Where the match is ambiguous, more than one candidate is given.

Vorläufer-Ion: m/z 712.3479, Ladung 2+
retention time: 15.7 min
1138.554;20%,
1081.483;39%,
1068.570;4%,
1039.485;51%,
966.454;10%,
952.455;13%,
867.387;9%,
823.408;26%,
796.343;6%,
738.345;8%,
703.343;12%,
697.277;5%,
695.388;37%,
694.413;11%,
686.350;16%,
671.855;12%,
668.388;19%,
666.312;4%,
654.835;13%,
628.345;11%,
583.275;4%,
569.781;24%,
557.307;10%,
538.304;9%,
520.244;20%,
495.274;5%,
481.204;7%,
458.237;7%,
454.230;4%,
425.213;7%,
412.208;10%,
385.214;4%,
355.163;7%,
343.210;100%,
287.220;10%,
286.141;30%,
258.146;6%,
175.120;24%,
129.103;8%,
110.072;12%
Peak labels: 110.072 imm(H); 175.120 y1+; 258.146 a3+; 286.141 b3+; 343.210 y3+; 385.214 b4+; 412.208 y7++; 454.230 b5-H2O+; 458.237 y4+; 481.204 int. HEVD; 520.244 y9++; 557.307 y5+; 569.781 y10++; 583.275 b6-H2O+; 654.835 y12++; 686.350 y6+; 703.343 precursor-H2O++; 738.345 b7+; 823.408 y7+; 867.387 b8+; 952.455 y8+; 966.454 b9+; 1039.485 y9+; 1081.483 b10+; 1138.554 y10+
Plausible peptides:
  DGIVSEHEVDPAR: 0.99
Formula: C59H94N18O23 | Theoretical neutral mass: 1422.6739 Da | Error: +5.1 ppm | Intensity explained: 75% | Bond coverage: 10 of 12 | From protein: Anthranilate phosphoribosyltransferase (trpD, Q72EV1) | Position in protein: 242-254 | Species: Nitratidesulfovibrio vulgaris | Stretches of unproven order: G2-I3, P11-A12

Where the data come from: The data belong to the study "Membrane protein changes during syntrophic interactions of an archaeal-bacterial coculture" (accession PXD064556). Species listed for the study: Nitratidesulfovibrio vulgaris str. Hildenborough and Methanococcus maripaludis S2. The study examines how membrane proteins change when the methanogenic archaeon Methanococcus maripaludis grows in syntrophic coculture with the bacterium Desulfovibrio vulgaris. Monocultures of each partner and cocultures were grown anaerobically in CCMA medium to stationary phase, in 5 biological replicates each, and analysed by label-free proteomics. The sample: material: whole cells; medium: CCMA medium, anaerobic, 37 °C; time: stationary phase. Digestion enzyme: trypsin. Acquisition details: instrument Orbitrap Exploris 480, fragmentation HCD.